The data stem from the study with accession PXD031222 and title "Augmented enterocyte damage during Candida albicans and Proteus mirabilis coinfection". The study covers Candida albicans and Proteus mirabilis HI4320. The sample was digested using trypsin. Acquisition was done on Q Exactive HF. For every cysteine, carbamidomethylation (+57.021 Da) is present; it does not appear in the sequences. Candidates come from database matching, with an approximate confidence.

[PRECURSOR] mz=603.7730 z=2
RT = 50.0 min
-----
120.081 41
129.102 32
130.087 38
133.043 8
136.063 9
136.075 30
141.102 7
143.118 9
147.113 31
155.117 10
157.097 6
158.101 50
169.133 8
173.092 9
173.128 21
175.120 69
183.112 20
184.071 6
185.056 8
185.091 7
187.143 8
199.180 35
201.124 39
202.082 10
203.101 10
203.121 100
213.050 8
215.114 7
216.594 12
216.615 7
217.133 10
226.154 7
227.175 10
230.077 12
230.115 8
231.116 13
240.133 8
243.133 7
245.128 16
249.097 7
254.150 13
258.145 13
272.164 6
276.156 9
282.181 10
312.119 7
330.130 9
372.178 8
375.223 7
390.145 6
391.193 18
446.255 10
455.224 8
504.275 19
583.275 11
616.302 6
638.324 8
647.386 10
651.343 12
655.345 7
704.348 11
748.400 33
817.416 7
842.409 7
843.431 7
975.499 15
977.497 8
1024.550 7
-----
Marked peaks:
- 175.120: y1 +R
- 391.193: y3 +TD
- 504.275: y4 +I
- 651.343: y5 +F
- 748.400: y6 +P
- 230.077: b2 +ND
- 213.050: b2-17
- 202.082: a2
- 120.081: immonium F
Likeliest peptide: NDDNPFITDR, probability 99%
Chemical formula: C50H75N15O20; Precursor error: +0.1 ppm; Intensity explained: 21%; Bonds covered: 6 of 9; From protein: Lysine--tRNA ligase (lysS, B4F0M6); Position in protein: 403-412; Organism: Proteus mirabilis; Residues whose order the peaks leave open: N1-D2, D3-N4, T8-D9